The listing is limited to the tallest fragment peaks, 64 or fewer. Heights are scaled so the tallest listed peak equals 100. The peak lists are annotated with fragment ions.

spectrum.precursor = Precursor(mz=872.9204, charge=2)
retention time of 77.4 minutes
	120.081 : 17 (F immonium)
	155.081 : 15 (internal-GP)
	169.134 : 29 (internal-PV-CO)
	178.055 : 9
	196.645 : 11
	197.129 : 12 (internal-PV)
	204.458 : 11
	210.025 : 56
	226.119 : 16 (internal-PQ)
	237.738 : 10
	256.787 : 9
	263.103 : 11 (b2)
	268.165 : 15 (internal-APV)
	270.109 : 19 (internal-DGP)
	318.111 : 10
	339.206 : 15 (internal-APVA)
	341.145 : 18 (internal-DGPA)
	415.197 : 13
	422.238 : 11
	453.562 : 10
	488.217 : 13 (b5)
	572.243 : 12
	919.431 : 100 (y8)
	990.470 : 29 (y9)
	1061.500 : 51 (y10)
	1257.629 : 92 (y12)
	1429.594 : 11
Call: FDGPAPVAAPQNMNSTK
ID confidence: 90%
Chemical formula: C75H117N21O25S; Monoisotopic mass: 1743.8250 Da; Share of listed intensity explained: 72%; Backbone bonds with an ion: 5 of 16; Neutral mass: 1743.826 Da; Order not fixed by the main ion series: F1-D2, G3-A5, P6-V7, P10-K17

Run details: Species in the dataset: Leishmania tarentolae and Trypanosoma cruzi cruzi. Proteins were digested with trypsin. The peptides were measured on Q Exactive.